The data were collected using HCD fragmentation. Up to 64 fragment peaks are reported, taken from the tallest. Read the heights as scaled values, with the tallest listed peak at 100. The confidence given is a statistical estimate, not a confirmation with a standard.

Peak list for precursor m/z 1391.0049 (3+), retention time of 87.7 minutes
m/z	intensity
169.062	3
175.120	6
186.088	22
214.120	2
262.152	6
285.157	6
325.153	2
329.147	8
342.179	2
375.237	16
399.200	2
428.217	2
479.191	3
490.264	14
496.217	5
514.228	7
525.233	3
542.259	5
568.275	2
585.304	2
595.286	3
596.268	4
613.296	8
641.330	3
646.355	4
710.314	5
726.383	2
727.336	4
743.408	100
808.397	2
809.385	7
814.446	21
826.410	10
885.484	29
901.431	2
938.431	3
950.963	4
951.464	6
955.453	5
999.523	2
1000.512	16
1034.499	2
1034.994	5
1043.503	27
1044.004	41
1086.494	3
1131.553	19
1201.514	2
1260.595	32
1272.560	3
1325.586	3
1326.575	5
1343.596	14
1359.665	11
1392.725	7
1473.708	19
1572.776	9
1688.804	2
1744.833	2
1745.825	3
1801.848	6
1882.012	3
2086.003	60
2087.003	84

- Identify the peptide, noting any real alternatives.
  ELAYLKKNHEEEM[+15.9949]NALRGQVGGDVNVEMDAAPGVDLSR - fairly confident, 90%

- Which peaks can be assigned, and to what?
  175.120 y1, 186.088 NA internal, 214.120 VN internal, 262.152 y2, 285.157 GQV internal, 329.147 DVN internal, 342.179 GQVG internal, 375.237 y3, 428.217 DVNV internal, 490.264 y4, 646.355 y6, 726.383 y7-NH3, 743.408 y7, 814.446 y8, 885.484 y9, 901.431 y18 2+, 950.963 y19 2+, 951.464 y19 2+ M+1, 1000.512 y10, 1034.499 y21-H2O 2+, 1034.994 y21-H2O 2+ M+1, 1043.503 y21 2+, 1044.004 y21 2+ M+1, 1131.553 y11, 1260.595 y12, 1359.665 y13, 1473.708 y14, 1572.776 y15, 1744.833 y17, 1745.825 b14, 1801.848 y18, 2086.003 y21, 2087.003 y21 M+1

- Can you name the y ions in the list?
  y1, y2, y3, y4, y6, y7, y8, y9, y10, y11, y12, y13, y14, y15, y17, y18, y19 and y21.

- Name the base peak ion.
  At m/z 743.408: y7, corresponding to the last 7 residues (PGVDLSR), charge 1+.

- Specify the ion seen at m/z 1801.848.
  m/z 1801.848 is identified as y18, representing the last 18 residues (GGDVNVEMDAAPGVDLSR), charge 1+.

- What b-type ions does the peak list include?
  b14.